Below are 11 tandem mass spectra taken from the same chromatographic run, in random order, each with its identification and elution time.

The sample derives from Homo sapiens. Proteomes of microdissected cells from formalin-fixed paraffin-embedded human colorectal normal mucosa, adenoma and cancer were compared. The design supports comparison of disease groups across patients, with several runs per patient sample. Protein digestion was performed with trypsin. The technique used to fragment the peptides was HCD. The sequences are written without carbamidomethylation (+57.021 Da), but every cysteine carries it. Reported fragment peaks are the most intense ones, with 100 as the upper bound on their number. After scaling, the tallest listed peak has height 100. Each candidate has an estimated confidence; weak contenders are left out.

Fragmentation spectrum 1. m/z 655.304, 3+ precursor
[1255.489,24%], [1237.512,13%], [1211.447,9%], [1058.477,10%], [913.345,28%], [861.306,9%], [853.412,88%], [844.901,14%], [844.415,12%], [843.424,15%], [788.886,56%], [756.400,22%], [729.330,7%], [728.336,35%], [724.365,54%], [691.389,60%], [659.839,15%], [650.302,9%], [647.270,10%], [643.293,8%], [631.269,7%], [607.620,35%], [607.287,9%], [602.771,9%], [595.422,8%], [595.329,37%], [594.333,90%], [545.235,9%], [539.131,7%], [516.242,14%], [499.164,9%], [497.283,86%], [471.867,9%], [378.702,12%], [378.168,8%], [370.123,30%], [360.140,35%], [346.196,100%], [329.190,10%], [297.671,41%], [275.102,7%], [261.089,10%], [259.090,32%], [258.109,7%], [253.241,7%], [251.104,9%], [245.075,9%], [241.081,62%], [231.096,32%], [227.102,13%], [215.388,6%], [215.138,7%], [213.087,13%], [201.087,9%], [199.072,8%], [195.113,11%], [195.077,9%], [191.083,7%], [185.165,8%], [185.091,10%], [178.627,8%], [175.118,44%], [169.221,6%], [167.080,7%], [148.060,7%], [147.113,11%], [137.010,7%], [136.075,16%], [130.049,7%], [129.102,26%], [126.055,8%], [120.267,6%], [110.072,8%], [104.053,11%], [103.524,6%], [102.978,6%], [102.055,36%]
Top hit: EEEEEERPGTSPPPAPGR
Match probability: 99%
Annotated peaks: 102.055 (a1) | 167.080 (internal SP-H2O) | 175.118 (y1) | 185.091 (internal SP) | 195.113 (internal PP) | 231.096 (a2) | 241.081 (b2-H2O) | 259.090 (b2) | 297.671 (y6^2+) | 329.190 (y3) | 346.196 (y7^2+) | 360.140 (a3) | 370.123 (b3-H2O) | 497.283 (y5) | 499.164 (b4-H2O) | 594.333 (y6) | 595.329 (y12^2+) | 659.839 (y13^2+) | 691.389 (y7) | 724.365 (y14^2+) | 788.886 (y15^2+) | 844.415 (y16-H2O^2+) | 844.901 (y16-NH3^2+) | 853.412 (y16^2+) | 913.345 (b7-H2O) | 1255.489 (b11-H2O)
RT (min): 54.2

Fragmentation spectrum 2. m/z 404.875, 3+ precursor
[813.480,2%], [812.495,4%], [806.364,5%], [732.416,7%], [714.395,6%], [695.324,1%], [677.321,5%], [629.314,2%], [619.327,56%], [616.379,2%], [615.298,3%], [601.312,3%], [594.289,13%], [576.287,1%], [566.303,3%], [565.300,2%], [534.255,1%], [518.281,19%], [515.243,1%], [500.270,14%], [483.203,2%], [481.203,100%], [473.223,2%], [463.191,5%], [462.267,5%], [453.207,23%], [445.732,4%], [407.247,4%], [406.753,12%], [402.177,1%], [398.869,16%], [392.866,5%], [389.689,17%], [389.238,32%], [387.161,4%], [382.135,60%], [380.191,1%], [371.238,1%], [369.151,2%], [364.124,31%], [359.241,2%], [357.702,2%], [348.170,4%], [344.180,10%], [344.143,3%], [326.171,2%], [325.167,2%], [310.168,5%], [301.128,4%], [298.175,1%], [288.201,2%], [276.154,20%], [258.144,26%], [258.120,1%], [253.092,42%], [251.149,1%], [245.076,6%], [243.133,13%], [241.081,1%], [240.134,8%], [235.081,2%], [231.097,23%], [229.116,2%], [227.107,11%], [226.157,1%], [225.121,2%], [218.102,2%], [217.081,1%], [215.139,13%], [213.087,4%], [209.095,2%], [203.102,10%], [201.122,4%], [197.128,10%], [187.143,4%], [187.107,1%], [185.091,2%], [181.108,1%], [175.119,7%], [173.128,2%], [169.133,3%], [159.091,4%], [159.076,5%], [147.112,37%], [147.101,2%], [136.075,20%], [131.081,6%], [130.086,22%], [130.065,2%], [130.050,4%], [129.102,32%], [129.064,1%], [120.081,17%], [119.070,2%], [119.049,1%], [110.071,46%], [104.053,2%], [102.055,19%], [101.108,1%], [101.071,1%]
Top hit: HDEVLTELEK
Match probability: 99%
Annotated peaks: 101.108 (imm(K)) | 102.055 (imm(E)) | 110.071 (imm(H)) | 129.102 (y1-H2O) | 130.086 (y1-NH3) | 147.112 (y1) | 187.143 (internal LT-CO) | 197.128 (internal LT-H2O) | 201.122 (internal EV-CO) | 203.102 (internal TE-CO) | 213.087 (internal TE-H2O) | 215.139 (internal LT) | 217.081 (internal DE-CO) | 225.121 (internal EL-H2O) | 229.116 (internal EV) | 231.097 (internal TE) | 235.081 (b2-H2O) | 243.133 (internal EL) | 245.076 (internal DE) | 253.092 (b2) | 258.144 (y2-H2O) | 276.154 (y2) | 310.168 (y5^2+) | 326.171 (internal LTE-H2O) | 344.143 (internal DEV) | 344.180 (internal LTE) | 348.170 (b6^2+) | 357.702 (y6-H2O^2+) | 364.124 (b3-H2O) | 382.135 (b3) | 389.238 (y3) | 398.869 (p-H2O^3+) | 453.207 (a4) | 463.191 (b4-H2O) | 473.223 (internal TELE) | 481.203 (b4) | 500.270 (y4-H2O) | 518.281 (y4) | 594.289 (b5) | 601.312 (y5-H2O) | 619.327 (y5) | 677.321 (b6-H2O) | 714.395 (y6-H2O) | 732.416 (y6) | 806.364 (b7-H2O)
RT (min): 84.6

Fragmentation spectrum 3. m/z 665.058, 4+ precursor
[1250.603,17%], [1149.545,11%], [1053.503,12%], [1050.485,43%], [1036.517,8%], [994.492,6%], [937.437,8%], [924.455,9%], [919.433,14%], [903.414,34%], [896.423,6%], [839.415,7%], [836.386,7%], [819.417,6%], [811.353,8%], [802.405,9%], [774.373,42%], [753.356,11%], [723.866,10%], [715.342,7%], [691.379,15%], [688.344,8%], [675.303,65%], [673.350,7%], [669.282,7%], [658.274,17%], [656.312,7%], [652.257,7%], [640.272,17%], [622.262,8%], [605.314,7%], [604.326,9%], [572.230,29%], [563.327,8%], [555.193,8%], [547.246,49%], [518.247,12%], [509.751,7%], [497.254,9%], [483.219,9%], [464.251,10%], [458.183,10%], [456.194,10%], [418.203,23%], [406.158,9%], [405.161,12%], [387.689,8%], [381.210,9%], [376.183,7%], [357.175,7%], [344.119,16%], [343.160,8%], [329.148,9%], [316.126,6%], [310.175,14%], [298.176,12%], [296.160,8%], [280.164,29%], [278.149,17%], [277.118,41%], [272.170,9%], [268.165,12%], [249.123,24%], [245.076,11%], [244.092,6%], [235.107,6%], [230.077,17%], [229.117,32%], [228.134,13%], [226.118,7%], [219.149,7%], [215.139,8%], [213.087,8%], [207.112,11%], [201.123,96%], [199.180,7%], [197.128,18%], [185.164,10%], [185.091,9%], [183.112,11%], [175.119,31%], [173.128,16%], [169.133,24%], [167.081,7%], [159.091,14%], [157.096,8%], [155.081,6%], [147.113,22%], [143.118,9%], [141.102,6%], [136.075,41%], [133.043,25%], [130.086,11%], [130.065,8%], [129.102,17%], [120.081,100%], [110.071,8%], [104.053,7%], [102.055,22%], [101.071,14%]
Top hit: DINDNPPTCPSPVTVFEVQENER
Match probability: 99%
Annotated peaks: 101.071 (imm(Q)) | 102.055 (imm(E)) | 120.081 (imm(F)) | 133.043 (imm(C(cam))) | 157.096 (internal PS-CO) | 167.081 (internal PS-H2O) | 169.133 (internal PV-CO) | 175.119 (y1) | 185.091 (internal PS) | 197.128 (internal PV) | 201.123 (a2) | 228.134 (internal IN) | 229.117 (b2) | 230.077 (internal ND) | 244.092 (internal EN) | 249.123 (internal FE-CO) | 277.118 (internal FE) | 278.149 (internal PPT-H2O) | 280.164 (internal PVT-H2O) | 296.160 (internal PPT) | 298.176 (internal PVT) | 329.148 (y5-H2O^2+) | 343.160 (b3) | 344.119 (internal NDN) | 357.175 (internal EVQ) | 376.183 (internal VFE) | 381.210 (internal PSPV) | 387.689 (y6^2+) | 418.203 (y3) | 458.183 (b4) | 547.246 (y4) | 572.230 (b5) | 640.272 (internal PPTCPS) | 652.257 (b6-NH3) | 658.274 (y5-NH3) | 669.282 (b6) | 673.350 (internal PVTVFE) | 675.303 (y5) | 723.866 (y12^2+) | 774.373 (y6) | 903.414 (y7) | 937.437 (y16-H2O^2+) | 1050.485 (y8) | 1149.545 (y9) | 1250.603 (y10)
RT (min): 165.6

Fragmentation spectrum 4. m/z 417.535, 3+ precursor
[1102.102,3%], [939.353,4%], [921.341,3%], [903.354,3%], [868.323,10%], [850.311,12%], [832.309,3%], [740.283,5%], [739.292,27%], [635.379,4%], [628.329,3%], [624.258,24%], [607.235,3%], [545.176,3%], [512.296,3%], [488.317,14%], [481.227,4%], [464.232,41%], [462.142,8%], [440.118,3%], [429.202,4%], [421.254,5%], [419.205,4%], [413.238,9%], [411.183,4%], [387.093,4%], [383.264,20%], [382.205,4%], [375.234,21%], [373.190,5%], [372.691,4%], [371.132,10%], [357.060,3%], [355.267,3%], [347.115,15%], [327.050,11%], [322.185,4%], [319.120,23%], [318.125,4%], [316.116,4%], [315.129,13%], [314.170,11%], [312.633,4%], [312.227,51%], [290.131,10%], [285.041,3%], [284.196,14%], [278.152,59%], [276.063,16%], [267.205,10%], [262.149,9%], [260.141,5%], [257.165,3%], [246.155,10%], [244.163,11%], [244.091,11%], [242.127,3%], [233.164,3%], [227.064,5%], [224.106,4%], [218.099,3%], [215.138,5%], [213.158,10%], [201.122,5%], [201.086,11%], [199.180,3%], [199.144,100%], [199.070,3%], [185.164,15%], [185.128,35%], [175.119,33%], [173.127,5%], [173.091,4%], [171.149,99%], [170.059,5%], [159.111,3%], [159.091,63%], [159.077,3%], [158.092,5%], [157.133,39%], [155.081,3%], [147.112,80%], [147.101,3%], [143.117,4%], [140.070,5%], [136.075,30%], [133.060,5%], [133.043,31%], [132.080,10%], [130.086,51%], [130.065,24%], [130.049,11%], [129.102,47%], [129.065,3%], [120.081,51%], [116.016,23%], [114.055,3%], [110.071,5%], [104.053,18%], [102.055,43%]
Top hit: VVLAEDCWMK
Match probability: 99%
Annotated peaks: 102.055 (imm(E)) | 104.053 (imm(M)) | 129.102 (y1-H2O) | 130.086 (y1-NH3) | 133.043 (imm(C(cam))) | 147.112 (y1) | 157.133 (internal LA-CO) | 159.091 (imm(W)) | 171.149 (a2) | 173.091 (internal AE-CO) | 185.128 (internal LA) | 185.164 (internal VL-CO) | 199.144 (b2) | 201.086 (internal AE) | 213.158 (internal VL) | 224.106 (y3-NH3^2+) | 260.141 (y2-H2O) | 276.063 (internal DC) | 278.152 (y2) | 284.196 (internal VLA) | 290.131 (internal WM-CO) | 312.227 (b3) | 312.633 (y4^2+) | 314.170 (internal LAE) | 318.125 (internal WM) | 319.120 (internal CW-CO) | 347.115 (internal CW) | 355.267 (a4) | 383.264 (b4) | 413.238 (internal VLAE) | 462.142 (internal DCW) | 464.232 (y3) | 607.235 (y4-NH3) | 624.258 (y4) | 739.292 (y5) | 850.311 (y6-H2O) | 868.323 (y6) | 939.353 (y7)
RT (min): 118.1

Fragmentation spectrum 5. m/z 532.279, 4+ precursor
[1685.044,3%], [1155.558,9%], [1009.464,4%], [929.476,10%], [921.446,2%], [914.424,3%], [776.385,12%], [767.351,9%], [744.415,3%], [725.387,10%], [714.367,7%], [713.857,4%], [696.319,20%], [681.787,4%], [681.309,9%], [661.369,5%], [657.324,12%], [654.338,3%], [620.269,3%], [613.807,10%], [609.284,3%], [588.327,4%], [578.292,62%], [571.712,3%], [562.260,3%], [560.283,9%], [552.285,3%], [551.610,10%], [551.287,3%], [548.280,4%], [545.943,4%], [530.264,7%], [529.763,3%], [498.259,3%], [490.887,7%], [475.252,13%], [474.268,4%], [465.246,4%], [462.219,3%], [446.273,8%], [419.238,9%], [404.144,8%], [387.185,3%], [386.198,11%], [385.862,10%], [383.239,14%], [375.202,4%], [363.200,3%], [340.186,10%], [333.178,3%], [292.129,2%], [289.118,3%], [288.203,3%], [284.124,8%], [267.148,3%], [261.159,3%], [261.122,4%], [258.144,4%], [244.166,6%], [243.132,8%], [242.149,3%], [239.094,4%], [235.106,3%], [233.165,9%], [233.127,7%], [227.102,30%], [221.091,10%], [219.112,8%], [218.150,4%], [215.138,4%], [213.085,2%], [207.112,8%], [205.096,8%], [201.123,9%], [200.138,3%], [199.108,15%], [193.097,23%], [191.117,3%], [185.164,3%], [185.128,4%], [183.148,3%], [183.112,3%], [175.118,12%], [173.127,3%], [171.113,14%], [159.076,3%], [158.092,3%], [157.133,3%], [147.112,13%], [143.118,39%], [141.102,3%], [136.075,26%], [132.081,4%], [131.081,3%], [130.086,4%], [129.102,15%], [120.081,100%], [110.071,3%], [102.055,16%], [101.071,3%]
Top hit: GLFGVPELSAPEGFHIAQEK
Match probability: 99%
Annotated peaks: 101.071 (imm(Q)) | 102.055 (imm(E)) | 110.071 (imm(H)) | 120.081 (imm(F)) | 129.102 (y1-H2O) | 130.086 (y1-NH3) | 131.081 (internal SA-CO) | 143.118 (a2) | 147.112 (y1) | 157.133 (internal IA-CO) | 159.076 (internal SA) | 171.113 (b2) | 173.127 (internal LS-CO) | 183.112 (internal LS-H2O) | 185.128 (internal IA) | 199.108 (internal PE-CO) | 201.123 (internal LS) | 205.096 (internal FG) | 215.138 (internal EL-CO) | 227.102 (internal PE) | 233.165 (internal LF-CO) | 243.132 (internal EL) | 258.144 (y2-H2O) | 261.159 (internal LF) | 284.124 (internal PEG) | 340.186 (internal PEL) | 363.200 (y6^2+) | 375.202 (b4) | 385.862 (y10^3+) | 386.198 (y3-H2O) | 387.185 (y3-NH3) | 446.273 (a5) | 465.246 (y8^2+) | 474.268 (b5) | 475.252 (y4) | 529.763 (y9^2+) | 551.610 (y15^3+) | 578.292 (y10^2+) | 588.327 (y5) | 613.807 (y11^2+) | 657.324 (y12^2+) | 713.857 (y13^2+) | 725.387 (y6) | 929.476 (y8) | 1155.558 (y10)
RT (min): 190.9

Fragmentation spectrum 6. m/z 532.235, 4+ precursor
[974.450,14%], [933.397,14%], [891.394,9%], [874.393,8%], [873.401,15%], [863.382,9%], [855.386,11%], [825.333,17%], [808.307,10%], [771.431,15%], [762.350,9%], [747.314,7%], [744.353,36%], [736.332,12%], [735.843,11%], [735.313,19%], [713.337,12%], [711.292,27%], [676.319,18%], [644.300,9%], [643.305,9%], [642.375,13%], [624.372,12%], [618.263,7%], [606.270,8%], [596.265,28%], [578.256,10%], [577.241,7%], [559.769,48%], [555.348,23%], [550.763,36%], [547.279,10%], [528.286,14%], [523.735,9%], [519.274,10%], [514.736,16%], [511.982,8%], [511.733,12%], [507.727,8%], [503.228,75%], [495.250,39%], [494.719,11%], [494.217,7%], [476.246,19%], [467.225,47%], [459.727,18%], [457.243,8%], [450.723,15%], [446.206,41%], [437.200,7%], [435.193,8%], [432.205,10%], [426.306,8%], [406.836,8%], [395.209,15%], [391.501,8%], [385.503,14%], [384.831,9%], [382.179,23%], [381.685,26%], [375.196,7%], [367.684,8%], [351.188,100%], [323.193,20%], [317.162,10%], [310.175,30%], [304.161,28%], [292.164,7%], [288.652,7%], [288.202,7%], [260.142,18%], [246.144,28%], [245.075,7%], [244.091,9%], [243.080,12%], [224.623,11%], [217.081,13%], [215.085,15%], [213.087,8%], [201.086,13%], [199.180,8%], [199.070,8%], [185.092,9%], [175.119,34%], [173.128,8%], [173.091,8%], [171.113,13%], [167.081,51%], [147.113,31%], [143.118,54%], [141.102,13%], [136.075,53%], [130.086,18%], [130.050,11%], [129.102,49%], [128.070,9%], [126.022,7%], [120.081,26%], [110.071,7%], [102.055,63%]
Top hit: RGHPAGGEENM[Oxidation]TETDAFYK
Match probability: 99%
Annotated peaks: 102.055 (imm(E)) | 110.071 (imm(H)) | 120.081 (imm(F)) | 129.102 (y1-H2O) | 130.086 (y1-NH3) | 136.075 (imm(Y)) | 147.113 (y1) | 224.623 (b4^2+) | 244.091 (internal GGE) | 260.142 (b5^2+) | 288.652 (b6^2+) | 292.164 (y2-H2O) | 310.175 (y2) | 317.162 (b7^2+) | 323.193 (a3) | 351.188 (b3) | 381.685 (b8^2+) | 384.831 (b11^3+) | 437.200 (y7^2+) | 446.206 (b9^2+) | 457.243 (y3) | 494.217 (b10-H2O^2+) | 494.719 (b10-NH3^2+) | 503.228 (b10^2+) | 519.274 (b5) | 528.286 (y4) | 618.263 (y10^2+) | 643.305 (y5) | 744.353 (y6) | 747.314 (y12^2+) | 855.386 (y7-H2O) | 873.401 (y7) | 891.394 (b9) | 974.450 (y8)
RT (min): 56.5

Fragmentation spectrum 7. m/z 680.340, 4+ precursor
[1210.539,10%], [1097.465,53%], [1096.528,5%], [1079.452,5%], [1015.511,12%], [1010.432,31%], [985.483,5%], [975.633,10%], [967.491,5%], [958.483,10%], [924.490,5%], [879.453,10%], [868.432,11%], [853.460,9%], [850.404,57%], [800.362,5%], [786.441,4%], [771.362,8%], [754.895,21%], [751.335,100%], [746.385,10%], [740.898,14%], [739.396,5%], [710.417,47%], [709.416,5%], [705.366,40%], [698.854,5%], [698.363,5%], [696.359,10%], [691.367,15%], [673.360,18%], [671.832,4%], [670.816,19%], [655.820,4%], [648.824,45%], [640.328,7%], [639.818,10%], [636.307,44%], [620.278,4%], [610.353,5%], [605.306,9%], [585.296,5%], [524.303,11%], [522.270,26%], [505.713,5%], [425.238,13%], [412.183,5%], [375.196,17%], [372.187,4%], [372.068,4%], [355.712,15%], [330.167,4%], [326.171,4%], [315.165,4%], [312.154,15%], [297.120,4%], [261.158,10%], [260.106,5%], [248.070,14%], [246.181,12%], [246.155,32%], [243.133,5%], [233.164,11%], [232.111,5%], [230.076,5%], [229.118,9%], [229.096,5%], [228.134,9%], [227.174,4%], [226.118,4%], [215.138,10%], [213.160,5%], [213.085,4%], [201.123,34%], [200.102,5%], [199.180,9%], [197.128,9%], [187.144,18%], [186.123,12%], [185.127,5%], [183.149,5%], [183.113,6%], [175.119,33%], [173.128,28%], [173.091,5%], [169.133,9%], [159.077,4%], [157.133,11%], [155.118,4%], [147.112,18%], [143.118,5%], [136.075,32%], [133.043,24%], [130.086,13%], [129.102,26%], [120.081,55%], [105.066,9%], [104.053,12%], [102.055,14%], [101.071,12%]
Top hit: ISNGGLEEGKPVDLVLSCVDNFEAR
Match probability: 99%
Annotated peaks: 102.055 (imm(E)) | 120.081 (imm(F)) | 133.043 (imm(C(cam))) | 169.133 (internal PV-CO) | 173.128 (a2) | 175.119 (y1) | 183.113 (b2-H2O) | 186.123 (internal GK) | 197.128 (internal PV) | 201.123 (b2) | 213.160 (internal LV) | 215.138 (internal LE-CO) | 228.134 (internal GGL) | 229.118 (internal DL) | 230.076 (internal DN) | 232.111 (internal CV-CO) | 243.133 (internal LE) | 246.155 (y2) | 248.070 (internal SC) | 260.106 (internal CV) | 312.154 (internal PVD) | 315.165 (b3) | 372.187 (b4) | 375.196 (y3) | 412.183 (b5-NH3) | 425.238 (internal PVDL) | 505.713 (y8^2+) | 522.270 (y4) | 524.303 (internal PVDLV) | 636.307 (y5) | 639.818 (b13-H2O^2+) | 640.328 (y17^3+) | 648.824 (b13^2+) | 696.359 (b14-H2O^2+) | 705.366 (b14^2+) | 746.385 (b15-NH3^2+) | 751.335 (y6) | 754.895 (b15^2+) | 850.404 (y7) | 967.491 (b10-H2O) | 985.483 (b10) | 1010.432 (y8) | 1015.511 (y18-H2O^2+) | 1079.452 (y9-H2O) | 1097.465 (y9) | 1210.539 (y10)
RT (min): 202.2

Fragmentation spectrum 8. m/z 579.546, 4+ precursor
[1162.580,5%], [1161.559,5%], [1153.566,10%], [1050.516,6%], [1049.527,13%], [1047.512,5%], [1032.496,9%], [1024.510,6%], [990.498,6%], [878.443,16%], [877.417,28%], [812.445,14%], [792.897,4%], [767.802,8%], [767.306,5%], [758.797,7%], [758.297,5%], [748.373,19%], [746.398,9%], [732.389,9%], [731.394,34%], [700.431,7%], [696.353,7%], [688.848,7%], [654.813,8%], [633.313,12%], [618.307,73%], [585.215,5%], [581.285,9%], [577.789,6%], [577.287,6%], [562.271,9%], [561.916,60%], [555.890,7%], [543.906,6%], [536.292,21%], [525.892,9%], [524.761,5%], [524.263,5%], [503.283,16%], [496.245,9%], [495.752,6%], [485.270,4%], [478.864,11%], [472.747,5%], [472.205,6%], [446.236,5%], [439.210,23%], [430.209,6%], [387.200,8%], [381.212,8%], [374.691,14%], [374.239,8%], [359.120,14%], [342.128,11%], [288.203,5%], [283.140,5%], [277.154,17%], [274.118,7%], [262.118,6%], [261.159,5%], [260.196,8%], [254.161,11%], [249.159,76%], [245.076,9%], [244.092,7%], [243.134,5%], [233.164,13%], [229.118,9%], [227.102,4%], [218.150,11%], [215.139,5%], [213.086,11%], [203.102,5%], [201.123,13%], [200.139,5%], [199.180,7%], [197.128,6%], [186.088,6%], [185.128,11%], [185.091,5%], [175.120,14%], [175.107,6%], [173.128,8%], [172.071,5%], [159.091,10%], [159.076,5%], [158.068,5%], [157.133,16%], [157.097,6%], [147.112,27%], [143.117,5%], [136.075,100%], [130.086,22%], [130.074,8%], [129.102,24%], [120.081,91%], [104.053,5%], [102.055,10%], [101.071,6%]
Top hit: YLPRPANPDEIGNFIDENLK
Match probability: 99%
Annotated peaks: 102.055 (imm(E)) | 120.081 (imm(F)) | 129.102 (y1-H2O) | 130.086 (y1-NH3) | 136.075 (imm(Y)) | 147.112 (y1) | 172.071 (internal GN) | 185.091 (internal PD-CO) | 186.088 (internal AN) | 201.123 (internal ID-CO) | 213.086 (internal PD) | 215.139 (internal EI-CO) | 229.118 (internal ID) | 233.164 (internal FI-CO) | 243.134 (internal EI) | 244.092 (internal EN) | 245.076 (internal DE) | 249.159 (a2) | 254.161 (internal PR) | 260.196 (y2) | 261.159 (internal FI) | 262.118 (internal NF) | 277.154 (b2) | 283.140 (internal PAN) | 342.128 (internal PDE) | 359.120 (internal DEN) | 374.239 (y3) | 472.205 (internal IDEN) | 485.270 (y4-H2O) | 503.283 (y4) | 536.292 (internal PRPAN) | 577.287 (b10^2+) | 577.789 (b10^2+ M+1) | 618.307 (y5) | 731.394 (y6) | 792.897 (b14^2+) | 812.445 (b7) | 1024.510 (b9) | 1032.496 (y9-NH3) | 1049.527 (y9) | 1153.566 (b10)
RT (min): 176.0

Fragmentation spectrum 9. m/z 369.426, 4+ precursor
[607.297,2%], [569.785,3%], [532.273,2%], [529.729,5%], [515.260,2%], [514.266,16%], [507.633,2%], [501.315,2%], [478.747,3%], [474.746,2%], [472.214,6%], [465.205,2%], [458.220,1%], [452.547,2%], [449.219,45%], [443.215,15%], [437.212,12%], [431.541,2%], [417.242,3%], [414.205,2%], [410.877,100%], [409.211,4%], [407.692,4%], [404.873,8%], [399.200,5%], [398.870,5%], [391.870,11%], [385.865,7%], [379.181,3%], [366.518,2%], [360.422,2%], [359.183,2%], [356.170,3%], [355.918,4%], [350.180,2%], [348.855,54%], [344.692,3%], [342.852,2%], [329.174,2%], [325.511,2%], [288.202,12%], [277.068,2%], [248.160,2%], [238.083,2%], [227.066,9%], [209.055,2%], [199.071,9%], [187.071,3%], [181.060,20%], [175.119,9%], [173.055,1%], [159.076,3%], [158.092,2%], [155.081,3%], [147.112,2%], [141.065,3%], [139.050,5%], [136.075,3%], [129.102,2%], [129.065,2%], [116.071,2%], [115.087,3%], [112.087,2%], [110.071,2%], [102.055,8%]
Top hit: EDGEARERDEIR
Match probability: 99%
Annotated peaks: 102.055 (a1) | 112.087 (imm(R-NH3)) | 158.092 (y1-NH3) | 159.076 (internal GE-CO) | 173.055 (internal DG) | 175.119 (y1) | 187.071 (internal GE) | 227.066 (b2-H2O) | 288.202 (y2) | 344.692 (y5^2+) | 348.855 (y8^3+) | 391.870 (y9^3+) | 409.211 (y6^2+) | 410.877 (y10^3+) | 414.205 (internal GEAR) | 417.242 (y3) | 449.219 (y11^3+) | 472.214 (b8^2+) | 478.747 (y7-NH3^2+) | 514.266 (y4-H2O) | 529.729 (b9^2+) | 532.273 (y4) | 607.297 (y10-NH3^2+)
RT (min): 31.4

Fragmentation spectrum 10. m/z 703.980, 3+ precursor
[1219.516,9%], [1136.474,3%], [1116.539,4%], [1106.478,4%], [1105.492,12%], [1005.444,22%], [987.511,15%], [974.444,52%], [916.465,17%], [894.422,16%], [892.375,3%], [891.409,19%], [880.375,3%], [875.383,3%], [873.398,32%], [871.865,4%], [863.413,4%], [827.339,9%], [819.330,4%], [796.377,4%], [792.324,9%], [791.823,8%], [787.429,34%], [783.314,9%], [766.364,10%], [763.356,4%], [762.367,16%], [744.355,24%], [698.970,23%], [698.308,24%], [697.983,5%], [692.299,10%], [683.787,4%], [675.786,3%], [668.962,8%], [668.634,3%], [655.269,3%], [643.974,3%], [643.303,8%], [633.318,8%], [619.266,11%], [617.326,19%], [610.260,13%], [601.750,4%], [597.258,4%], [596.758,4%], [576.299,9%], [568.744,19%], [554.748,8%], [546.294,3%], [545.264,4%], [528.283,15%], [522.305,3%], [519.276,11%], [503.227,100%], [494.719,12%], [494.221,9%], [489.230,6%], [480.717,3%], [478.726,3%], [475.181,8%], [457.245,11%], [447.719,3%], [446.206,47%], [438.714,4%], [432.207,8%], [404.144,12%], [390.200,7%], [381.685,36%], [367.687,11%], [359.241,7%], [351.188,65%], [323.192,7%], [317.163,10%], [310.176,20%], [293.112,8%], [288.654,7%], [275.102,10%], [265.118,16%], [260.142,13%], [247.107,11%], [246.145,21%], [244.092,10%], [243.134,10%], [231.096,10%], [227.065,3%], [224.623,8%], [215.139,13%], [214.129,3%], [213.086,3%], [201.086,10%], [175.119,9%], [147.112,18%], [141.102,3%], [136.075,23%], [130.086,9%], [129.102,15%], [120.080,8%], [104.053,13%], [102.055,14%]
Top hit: RGHPAGGEENMTETDAFYK
Match probability: 99%
Annotated peaks: 102.055 (imm(E)) | 104.053 (imm(M)) | 120.080 (imm(F)) | 129.102 (y1-H2O) | 130.086 (y1-NH3) | 136.075 (imm(Y)) | 147.112 (y1) | 213.086 (internal TE-H2O) | 214.129 (b2) | 224.623 (b4^2+) | 231.096 (internal TE) | 244.092 (internal EN) | 260.142 (b5^2+) | 288.654 (b6^2+) | 310.176 (y2) | 317.163 (b7^2+) | 323.192 (a3) | 351.188 (b3) | 381.685 (b8^2+) | 446.206 (b9^2+) | 457.245 (y3) | 478.726 (y8-H2O^2+) | 494.221 (b10-H2O^2+) | 494.719 (b10-NH3^2+) | 503.227 (b10^2+) | 519.276 (b5) | 528.283 (y4) | 568.744 (b11^2+) | 576.299 (b6) | 601.750 (y10-NH3^2+) | 610.260 (y10^2+) | 619.266 (b12^2+) | 633.318 (b7) | 643.303 (y5) | 683.787 (b13^2+) | 697.983 (p-H2O^3+) | 698.308 (p-NH3^3+) | 744.355 (y6) | 762.367 (b8) | 783.314 (b15-NH3^2+) | 791.823 (b15^2+) | 792.324 (b15^2+ M+1) | 827.339 (b16^2+) | 863.413 (a9) | 871.865 (y16-NH3^2+) | 873.398 (y7) | 880.375 (y16^2+) | 891.409 (b9) | 892.375 (b17-NH3^2+) | 974.444 (y8) | 1005.444 (b10) | 1105.492 (y9) | 1136.474 (b11) | 1219.516 (y10)
RT (min): 72.1

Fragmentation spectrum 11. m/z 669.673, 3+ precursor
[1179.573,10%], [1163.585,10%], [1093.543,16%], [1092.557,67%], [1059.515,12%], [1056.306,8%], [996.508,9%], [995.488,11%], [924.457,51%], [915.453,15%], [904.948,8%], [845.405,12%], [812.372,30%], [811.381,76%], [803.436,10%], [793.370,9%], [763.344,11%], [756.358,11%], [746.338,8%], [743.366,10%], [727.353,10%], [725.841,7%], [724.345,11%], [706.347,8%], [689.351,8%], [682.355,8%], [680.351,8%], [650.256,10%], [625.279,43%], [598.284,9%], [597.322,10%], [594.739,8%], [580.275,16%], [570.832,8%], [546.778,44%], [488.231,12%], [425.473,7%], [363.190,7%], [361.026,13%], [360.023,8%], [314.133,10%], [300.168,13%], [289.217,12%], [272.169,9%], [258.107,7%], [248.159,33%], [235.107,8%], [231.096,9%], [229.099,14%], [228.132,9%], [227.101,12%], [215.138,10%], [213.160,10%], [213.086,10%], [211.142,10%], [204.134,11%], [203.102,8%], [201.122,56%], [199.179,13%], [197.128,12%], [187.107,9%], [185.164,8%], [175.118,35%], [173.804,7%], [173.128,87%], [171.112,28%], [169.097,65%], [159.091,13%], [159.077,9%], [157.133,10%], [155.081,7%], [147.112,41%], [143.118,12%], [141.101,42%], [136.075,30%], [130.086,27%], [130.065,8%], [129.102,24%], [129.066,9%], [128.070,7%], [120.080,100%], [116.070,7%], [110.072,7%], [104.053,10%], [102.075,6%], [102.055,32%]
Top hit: LWNTTEVAPALSVFN[Deamidated]DTK
Match probability: 99%
Annotated peaks: 102.055 (imm(E)) | 116.070 (y2-NH3^2+) | 120.080 (imm(F)) | 129.102 (y1-H2O) | 130.086 (y1-NH3) | 147.112 (y1) | 159.091 (imm(W)) | 231.096 (y4-NH3^2+) | 248.159 (y2) | 272.169 (a2) | 300.168 (b2) | 363.190 (y3) | 546.778 (y10^2+) | 625.279 (y5) | 724.345 (y6) | 793.370 (y7-H2O) | 811.381 (y7) | 845.405 (y16-H2O^2+) | 915.453 (b8) | 924.457 (y8) | 995.488 (y9) | 1092.557 (y10) | 1163.585 (y11)
RT (min): 204.0